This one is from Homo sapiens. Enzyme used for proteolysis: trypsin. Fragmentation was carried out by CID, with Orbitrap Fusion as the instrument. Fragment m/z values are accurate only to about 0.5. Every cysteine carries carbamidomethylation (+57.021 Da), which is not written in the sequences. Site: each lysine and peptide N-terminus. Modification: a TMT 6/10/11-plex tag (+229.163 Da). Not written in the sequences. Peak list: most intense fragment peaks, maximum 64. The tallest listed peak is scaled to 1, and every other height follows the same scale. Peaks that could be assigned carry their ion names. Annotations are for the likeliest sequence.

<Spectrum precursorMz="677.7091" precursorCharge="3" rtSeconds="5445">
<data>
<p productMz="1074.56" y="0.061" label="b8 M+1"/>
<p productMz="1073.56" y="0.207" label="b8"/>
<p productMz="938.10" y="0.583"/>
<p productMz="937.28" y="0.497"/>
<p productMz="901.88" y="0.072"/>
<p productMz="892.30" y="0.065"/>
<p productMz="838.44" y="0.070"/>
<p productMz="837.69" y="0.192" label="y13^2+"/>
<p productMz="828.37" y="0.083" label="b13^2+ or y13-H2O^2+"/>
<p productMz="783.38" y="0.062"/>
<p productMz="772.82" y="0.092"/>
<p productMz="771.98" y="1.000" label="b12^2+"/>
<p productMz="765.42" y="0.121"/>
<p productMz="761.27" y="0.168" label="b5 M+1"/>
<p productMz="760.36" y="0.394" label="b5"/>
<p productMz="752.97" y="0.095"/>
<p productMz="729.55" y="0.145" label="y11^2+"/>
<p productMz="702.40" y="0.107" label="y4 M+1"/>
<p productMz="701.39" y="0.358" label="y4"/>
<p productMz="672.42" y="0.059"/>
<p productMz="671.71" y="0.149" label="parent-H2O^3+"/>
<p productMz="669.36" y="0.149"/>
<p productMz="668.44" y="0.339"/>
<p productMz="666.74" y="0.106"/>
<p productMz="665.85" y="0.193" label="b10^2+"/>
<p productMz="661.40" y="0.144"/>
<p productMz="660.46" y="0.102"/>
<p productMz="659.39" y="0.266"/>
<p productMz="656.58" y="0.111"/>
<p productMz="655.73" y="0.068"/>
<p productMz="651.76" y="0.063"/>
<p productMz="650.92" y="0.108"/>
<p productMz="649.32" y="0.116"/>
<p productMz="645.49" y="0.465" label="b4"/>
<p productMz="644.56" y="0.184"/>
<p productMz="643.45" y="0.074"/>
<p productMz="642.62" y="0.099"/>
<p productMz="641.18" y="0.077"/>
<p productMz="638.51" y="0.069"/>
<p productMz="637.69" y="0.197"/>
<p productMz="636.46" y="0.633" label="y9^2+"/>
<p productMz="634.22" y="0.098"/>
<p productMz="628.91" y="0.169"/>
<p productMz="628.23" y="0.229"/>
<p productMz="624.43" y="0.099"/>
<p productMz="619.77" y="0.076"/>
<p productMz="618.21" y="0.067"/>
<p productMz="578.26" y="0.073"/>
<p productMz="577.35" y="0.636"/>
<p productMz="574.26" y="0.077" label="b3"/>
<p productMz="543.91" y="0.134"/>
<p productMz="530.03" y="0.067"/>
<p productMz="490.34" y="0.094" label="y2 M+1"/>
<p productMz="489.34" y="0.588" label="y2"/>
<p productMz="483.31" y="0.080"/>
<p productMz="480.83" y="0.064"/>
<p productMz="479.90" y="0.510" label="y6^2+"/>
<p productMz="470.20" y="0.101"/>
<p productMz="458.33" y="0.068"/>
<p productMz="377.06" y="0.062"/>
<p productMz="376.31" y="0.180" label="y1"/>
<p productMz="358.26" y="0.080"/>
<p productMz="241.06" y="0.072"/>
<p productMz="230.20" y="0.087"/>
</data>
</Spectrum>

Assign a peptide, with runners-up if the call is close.
QSEADLAETRPDLK [very high]